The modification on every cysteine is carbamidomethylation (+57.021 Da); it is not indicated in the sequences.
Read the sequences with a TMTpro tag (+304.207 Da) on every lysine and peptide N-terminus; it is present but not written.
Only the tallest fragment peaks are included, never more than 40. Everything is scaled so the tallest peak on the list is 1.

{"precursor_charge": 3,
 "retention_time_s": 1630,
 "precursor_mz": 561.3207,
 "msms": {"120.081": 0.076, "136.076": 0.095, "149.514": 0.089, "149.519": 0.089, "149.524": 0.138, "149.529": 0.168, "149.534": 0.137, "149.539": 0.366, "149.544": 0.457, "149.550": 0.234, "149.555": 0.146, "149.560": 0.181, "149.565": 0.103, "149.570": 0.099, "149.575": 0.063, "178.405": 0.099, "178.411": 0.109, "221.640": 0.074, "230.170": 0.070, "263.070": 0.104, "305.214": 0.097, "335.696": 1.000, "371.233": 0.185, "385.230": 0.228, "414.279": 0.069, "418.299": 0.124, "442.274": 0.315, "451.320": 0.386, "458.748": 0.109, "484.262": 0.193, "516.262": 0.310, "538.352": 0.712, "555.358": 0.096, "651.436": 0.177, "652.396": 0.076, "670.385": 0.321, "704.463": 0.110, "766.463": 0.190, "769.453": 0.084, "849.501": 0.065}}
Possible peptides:
* HLDVM[+15.9949]DLSK (0.99)
Modified residues: oxidation on M5
Formula: C61[13C]14H126N14[15N]4O22S
Calculated mass: 1680.9366 Da
Intensity explained: 56%
Bond coverage: 8 of 8
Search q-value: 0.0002
Observed mass: 1680.940 Da
What each peak is: 221.640 b1++ | 263.070 int. M[+15.9949]D | 305.214 whole tag | 335.696 b3++ | 385.230 b4++ | 414.279 a1 | 442.274 b1 | 451.320 y1 | 458.748 b5++ | 516.262 b6++ | 538.352 y2 | 555.358 b2 | 651.436 y3 | 670.385 b3 | 766.463 y4 | 769.453 b4 | 849.501 y5-CH4SO

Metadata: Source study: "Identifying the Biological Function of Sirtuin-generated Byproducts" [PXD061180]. Species: Homo sapiens. Digestion enzyme: trypsin. The mass spectrometer used was Orbitrap Fusion Lumos, with HCD as the fragmentation method.